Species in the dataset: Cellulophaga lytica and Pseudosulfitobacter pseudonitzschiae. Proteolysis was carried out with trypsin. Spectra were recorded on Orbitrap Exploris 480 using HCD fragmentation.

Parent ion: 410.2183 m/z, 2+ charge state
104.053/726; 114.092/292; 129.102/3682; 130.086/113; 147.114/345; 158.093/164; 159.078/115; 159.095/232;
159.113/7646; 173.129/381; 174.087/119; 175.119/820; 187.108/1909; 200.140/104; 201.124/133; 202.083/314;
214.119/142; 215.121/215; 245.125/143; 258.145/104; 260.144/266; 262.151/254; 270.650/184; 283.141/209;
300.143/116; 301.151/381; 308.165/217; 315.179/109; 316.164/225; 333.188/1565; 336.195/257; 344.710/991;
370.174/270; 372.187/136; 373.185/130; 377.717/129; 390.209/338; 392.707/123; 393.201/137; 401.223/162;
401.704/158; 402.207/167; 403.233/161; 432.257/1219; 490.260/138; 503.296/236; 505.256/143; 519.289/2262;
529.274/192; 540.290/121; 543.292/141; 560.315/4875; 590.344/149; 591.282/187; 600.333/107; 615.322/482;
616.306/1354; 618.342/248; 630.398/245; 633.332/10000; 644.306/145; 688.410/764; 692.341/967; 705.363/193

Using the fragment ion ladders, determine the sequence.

Precursor m/z 410.2183 at 2+ works out to 818.422 Da neutral mass.

For the y series, read from the C-terminus and start from water plus a proton (19.018):
y1 175.119: +156.101 = R
y2 262.151: +87.032 = S
y3 333.188: +71.037 = A
y4 432.257: +99.069 = V
y5 519.289: +87.032 = S
y6 633.332: +114.043 = N
From the last y ion to the whole peptide (MH+): 186.10 = tentatively W, or S + V, order unknown

Start at 1.007 (a proton) and follow the b series from the N-terminus:
b2 187.108: +186.101 = tentatively S + V, order unknown
b3 301.151: +114.043 = N

Together the steps give [186.101]NSVASR, with each open stretch written as its mass.

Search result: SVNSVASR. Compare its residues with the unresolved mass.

- SV: calculated 186.100, observed 186.101
Its calculated mass is 818.425 Da, and the precursor gives 818.422.

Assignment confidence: highly likely, 90%
Fragment ions: 175.119 -> y1; 262.151 -> y2; 333.188 -> y3; 432.257 -> y4; 519.289 -> y5; 633.332 -> y6; 187.108 -> b2; 301.151 -> b3; 158.093 -> y1-NH3; 245.125 -> y2-NH3; 315.179 -> y3-H2O; 316.164 -> y3-NH3; 615.322 -> y6-H2O; 616.306 -> y6-NH3; 308.165 -> y6-H2O++; 283.141 -> b3-H2O; 370.174 -> b4-H2O; 159.113 -> a2; 401.704 -> prec-NH3++; 159.078 -> int. AS; 174.087 -> int. NS-CO; 202.083 -> int. NS; 214.119 -> int. VN; 258.145 -> int. SVA; 372.187 -> int. NSVA
Further peaks fit a co-eluting peptide: MKGLSQR (2+, m/z 410.23): 260.144 -> b2; 390.209 -> y3; 503.296 -> y4; 560.315 -> y5; 688.410 -> y6